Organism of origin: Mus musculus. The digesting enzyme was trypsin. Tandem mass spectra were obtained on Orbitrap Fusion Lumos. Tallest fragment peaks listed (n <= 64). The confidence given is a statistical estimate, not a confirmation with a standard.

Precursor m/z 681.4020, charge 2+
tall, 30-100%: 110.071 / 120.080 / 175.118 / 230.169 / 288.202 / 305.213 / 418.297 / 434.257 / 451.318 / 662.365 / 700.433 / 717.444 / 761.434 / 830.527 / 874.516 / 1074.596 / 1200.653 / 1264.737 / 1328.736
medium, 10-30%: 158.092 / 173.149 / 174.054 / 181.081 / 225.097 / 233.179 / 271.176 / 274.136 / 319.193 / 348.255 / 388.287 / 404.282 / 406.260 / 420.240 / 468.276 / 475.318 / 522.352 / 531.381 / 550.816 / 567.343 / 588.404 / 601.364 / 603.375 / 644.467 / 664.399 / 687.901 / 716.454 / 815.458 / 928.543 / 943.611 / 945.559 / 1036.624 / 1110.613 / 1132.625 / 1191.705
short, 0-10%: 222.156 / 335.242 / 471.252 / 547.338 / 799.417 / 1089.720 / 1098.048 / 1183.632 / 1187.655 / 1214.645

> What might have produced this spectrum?
[TMTpro]-ELDVLAELR [confident, 99%]

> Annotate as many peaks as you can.
* 158.092 = y1-NH3+
* 175.118 = y1+
* 271.176 = y2-NH3+
* 288.202 = y2+
* 305.213 = tag ion
* 406.260 = a1+
* 434.257 = b1+
* 471.252 = y4-NH3+
* 547.338 = b2+
* 601.364 = y5+
* 662.365 = b3+
* 700.433 = y6+
* 761.434 = b4+
* 815.458 = y7+
* 874.516 = b5+
* 928.543 = y8+
* 945.559 = b6+
* 1074.596 = b7+

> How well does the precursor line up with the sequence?
Taking 681.4016 as the calculated m/z, the error equals +0.6 ppm.